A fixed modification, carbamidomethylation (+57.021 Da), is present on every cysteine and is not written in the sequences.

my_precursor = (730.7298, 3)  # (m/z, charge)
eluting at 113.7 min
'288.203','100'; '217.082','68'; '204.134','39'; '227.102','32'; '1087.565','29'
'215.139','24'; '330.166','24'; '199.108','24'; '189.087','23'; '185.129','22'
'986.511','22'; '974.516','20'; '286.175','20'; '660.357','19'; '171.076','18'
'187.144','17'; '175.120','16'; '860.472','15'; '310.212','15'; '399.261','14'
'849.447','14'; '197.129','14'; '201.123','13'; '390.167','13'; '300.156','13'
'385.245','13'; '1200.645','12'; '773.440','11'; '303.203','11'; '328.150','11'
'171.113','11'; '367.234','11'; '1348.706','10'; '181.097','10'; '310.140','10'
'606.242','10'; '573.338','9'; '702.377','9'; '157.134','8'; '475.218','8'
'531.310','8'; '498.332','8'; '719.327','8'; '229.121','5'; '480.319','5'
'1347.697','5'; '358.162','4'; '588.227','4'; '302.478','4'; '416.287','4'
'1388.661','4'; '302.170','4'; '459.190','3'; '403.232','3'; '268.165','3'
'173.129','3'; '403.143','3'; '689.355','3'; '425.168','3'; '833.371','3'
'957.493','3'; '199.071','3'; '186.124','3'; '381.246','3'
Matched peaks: 204.134 y2 +GK, 303.203 y3 +V, 416.287 y4 +L, 531.310 y5 +D, 660.357 y6 +E, 773.440 y7 +I, 860.472 y8 +S, 215.139 b2 +LT, 399.261 b4 +LA, 498.332 b5 +V, 974.516 b9, 186.124 y2-H2O, 286.175 y3-NH3, 957.493 y9-NH3, 197.129 b2-H2O, 310.212 b3-H2O, 381.246 b4-H2O, 480.319 b5-H2O, 187.144 a2, 268.165 internal-AVP, 358.162 internal-IED, 385.245 internal-TLAV, 390.167 internal-PEY, 606.242 internal-PEYSE, 719.327 internal-PEYSEL
Sequence: LTLAVPEYSELNSIEDLVGK (probable, 90%)
PTMs: none | Formula: C98H160N22O34 | Precursor mass error: +9.5 ppm | Matched intensity: 35% | Precursor neutral mass: 2189.168 Da | Order taken from the database: L1-T2, L3-A4, P6-S9, E10-N12, G19-K20
Probable co-eluting peptide: TDIADPTEFLTHFEGLDLR, charge 3, m/z 730.69; its peaks: 175.120 y1, 217.082 b2, 288.203 y2, 330.166 b3, 403.232 y3, 573.338 y5, 702.377 y6, 849.447 y7, 986.511 y8, 1200.645 y10, 1347.697 y11

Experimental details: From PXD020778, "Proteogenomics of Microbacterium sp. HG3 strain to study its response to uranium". Sample: Microbacterium sp. Sample details: strain: HG3. Digestion protease: trypsin. Tandem mass spectra were obtained on Q Exactive HF.